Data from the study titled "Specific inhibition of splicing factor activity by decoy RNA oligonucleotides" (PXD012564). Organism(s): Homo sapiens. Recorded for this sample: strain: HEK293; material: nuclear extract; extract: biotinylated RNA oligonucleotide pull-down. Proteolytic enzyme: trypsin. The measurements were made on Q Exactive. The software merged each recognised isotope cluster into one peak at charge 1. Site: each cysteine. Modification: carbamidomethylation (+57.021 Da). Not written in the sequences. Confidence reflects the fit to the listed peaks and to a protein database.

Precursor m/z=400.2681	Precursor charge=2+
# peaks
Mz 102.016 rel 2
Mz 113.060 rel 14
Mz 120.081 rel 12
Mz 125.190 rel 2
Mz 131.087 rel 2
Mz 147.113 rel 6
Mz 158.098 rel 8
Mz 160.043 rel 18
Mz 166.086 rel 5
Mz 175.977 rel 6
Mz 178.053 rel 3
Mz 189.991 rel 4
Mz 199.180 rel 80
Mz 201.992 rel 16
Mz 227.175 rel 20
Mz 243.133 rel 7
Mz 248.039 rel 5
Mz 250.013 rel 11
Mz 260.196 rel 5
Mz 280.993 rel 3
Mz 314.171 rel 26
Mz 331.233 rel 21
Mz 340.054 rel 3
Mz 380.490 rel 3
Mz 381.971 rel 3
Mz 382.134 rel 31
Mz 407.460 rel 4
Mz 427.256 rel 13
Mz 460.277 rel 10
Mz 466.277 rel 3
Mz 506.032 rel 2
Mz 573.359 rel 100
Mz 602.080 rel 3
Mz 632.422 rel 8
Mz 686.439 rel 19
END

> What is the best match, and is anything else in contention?
LILEALK
Estimated confidence: 0.95

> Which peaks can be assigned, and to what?
147.113 y1, 199.180 a2, 227.175 b2, 243.133 int. LE, 260.196 y2, 314.171 int. LEA, 331.233 y3, 427.256 int. ILEA, 460.277 y4, 573.359 y5, 686.439 y6

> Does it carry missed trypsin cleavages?
No site was missed.